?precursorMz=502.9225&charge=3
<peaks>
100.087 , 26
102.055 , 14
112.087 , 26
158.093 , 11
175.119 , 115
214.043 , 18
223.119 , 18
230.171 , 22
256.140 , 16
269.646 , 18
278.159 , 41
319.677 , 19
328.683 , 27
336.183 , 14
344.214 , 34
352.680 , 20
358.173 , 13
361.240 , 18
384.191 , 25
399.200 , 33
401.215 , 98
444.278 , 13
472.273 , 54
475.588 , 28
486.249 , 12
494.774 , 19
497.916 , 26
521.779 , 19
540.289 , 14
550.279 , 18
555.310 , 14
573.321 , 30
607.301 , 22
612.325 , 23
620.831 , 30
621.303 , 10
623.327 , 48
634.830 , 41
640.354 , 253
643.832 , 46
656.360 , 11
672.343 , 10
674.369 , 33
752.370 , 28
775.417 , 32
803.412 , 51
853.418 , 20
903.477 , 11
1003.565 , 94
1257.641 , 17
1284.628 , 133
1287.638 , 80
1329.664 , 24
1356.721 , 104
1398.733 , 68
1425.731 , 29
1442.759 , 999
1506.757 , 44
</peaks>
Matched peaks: {"102.06": "imm. E", "112.09": "imm. R-NH3", "158.09": "y1-NH3", "175.12": "y1", "230.17": "tag ion", "344.21": "b1", "352.68": "y5++", "384.19": "y3-NH3", "401.22": "y3", "444.28": "a2", "472.27": "b2", "540.29": "y4-NH3", "555.31": "b3-H2O", "573.32": "b3", "640.35": "y5-CH4SO", "656.36": "b4-H2O", "674.37": "b4", "775.42": "a5", "803.41": "b5", "1506.76": "prec"}
ID: (+229.16)-NQTTEM(+15.99)RPER (confidence 99%)
Precursor error: -0.2 ppm
Share of listed intensity explained: 29%
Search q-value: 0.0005
Precursor neutral mass: 1505.746 Da
Order taken from the database: M6-R7, P8-E9

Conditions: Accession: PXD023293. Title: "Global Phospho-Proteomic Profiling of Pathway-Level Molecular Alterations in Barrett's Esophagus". Sample from Homo sapiens. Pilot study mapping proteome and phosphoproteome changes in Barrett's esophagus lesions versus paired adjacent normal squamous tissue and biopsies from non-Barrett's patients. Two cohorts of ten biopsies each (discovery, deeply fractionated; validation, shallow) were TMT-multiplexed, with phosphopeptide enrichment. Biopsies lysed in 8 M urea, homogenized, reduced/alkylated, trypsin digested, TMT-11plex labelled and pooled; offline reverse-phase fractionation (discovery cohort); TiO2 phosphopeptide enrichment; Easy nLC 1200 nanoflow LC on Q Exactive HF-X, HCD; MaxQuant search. Recorded for this sample: material: esophageal biopsy; multiplexed: Barrett's esophagus, paired adjacent normal and non-Barrett's control biopsies. Digestion protease: trypsin. Mass spectrometer: Q Exactive HF-X. Peaks come from MaxQuant's processed lists, in which most multiply charged fragments are given as 1+.